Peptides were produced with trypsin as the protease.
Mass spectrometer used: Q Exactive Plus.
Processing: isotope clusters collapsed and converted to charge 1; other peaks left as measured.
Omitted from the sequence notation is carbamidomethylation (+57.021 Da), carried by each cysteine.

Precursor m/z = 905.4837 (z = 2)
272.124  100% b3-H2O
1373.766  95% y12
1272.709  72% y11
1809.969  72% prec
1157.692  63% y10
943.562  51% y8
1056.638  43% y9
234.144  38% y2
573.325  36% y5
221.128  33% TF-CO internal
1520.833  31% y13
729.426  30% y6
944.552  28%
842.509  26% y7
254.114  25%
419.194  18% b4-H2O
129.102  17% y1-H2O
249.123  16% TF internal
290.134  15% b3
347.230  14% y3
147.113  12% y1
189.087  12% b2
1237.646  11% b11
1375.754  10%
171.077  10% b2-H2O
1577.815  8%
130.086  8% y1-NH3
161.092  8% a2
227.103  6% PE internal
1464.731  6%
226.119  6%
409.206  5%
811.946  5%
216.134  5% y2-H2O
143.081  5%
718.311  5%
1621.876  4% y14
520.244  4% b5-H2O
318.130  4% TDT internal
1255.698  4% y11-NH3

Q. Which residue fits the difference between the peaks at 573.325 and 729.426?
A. A difference of 156.101 is observed; it matches arginine (R), residue mass 156.101.

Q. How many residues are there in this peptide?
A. 16 amino acid residues.

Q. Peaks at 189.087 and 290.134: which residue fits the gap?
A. Difference 101.047, in line with threonine (T) (residue mass 101.048).

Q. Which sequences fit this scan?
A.
- STTFTDTLTLRPEISK - high

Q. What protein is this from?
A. Uncharacterized protein (NVIE_026590, A0A060HNA2), residues 180 to 195.

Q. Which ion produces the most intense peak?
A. m/z 272.124 is due to b3-H2O, that is, the first 3 residues (STT), charge 1+ after loss of water.